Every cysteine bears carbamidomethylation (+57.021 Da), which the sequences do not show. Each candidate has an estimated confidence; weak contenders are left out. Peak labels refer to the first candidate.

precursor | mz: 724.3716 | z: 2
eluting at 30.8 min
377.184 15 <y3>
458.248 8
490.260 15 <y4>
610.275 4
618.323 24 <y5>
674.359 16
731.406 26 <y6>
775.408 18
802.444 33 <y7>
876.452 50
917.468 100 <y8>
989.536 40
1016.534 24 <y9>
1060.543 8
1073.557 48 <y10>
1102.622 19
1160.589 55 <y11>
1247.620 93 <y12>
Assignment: SLSSGVDALQISDR [99%]
PTMs: none
Elemental formula: C59H102N18O24
Intensity explained: 73%
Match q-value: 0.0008
From protein: ABC transporter F family member 1 (ABCF1, Q9FJH6)
Position in protein: 41-54
Observed mass: 1446.729 Da
Residues whose order the peaks leave open: S1-L2, S12-R14

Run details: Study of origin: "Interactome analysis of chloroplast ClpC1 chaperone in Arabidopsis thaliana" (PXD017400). This sample is of Arabidopsis thaliana origin. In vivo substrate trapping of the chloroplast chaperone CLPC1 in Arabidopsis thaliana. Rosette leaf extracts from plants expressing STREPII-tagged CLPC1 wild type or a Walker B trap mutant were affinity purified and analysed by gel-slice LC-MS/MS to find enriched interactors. Proteins were cut into peptides with trypsin. Mass spectrometer: Q Exactive.